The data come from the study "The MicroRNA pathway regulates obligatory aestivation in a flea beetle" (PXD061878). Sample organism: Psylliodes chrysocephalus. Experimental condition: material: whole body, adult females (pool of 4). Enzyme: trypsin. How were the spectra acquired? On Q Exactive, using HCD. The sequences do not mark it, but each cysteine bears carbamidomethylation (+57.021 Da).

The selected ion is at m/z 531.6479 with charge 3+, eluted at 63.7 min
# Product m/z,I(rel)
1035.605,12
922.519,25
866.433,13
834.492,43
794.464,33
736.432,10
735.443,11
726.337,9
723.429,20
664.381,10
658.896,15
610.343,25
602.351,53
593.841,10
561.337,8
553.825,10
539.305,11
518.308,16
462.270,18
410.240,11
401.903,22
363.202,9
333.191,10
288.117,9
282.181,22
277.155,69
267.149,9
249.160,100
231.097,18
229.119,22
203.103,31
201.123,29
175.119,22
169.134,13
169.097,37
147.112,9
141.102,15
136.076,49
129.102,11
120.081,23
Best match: LYLPALQALANHIR (99%)
Modifications: none
Formula: C74H121N21O18
Calculated mass: 1591.9198 Da
Error: +1.3 ppm
Explained intensity: 65%
Species: Psylliodes chrysocephalus
Measured neutral mass: 1591.922 Da
Order taken from the database: L1-Y2, N11-I13
Labelled peaks: 249.160: a2+ | 277.155: b2+ | 602.351: y11++ | 136.076: Y immonium | 169.097: int. PA | 794.464: y7+ | 922.519: y8+ | 610.343: y5+ | 401.903: y11+++ | 175.119: y1+ | 282.181: int. LPA | 723.429: y6+ | 518.308: y9++ | 141.102: int. PA-CO | 658.896: y12++ | 1035.605: y9+ | 410.240: int. PALQ | 539.305: y4+ | 553.825: y10++ | 593.841: y11-NH3++